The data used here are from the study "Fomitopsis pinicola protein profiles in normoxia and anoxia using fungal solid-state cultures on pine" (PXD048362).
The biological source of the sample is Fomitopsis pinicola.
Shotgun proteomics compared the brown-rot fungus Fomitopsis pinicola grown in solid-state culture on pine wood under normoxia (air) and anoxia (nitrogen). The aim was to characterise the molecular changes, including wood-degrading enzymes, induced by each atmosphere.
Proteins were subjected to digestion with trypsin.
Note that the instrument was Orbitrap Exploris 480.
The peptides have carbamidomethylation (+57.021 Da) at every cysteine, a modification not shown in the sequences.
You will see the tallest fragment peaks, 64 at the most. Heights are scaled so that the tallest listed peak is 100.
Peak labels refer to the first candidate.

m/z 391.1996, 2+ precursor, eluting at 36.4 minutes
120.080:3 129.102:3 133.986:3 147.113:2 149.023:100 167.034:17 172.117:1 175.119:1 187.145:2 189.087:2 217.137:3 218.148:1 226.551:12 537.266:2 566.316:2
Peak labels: 147.11: y1 +K; 218.15: y2 +A; 537.27: y5 +FGD; 129.10: y1-H2O; 217.14: a2; 120.08: imm. F
Best hit: MLFGDAK
Assignment confidence: 0.90
Other possibilities: none in contention
Molecular formula: C35H56N8O10S; Theoretical neutral mass: 780.3840 Da; Precursor error: +0.8 ppm; Bond coverage: 3 of 6; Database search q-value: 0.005; Residues whose order the peaks leave open: M1-L2, F3-D5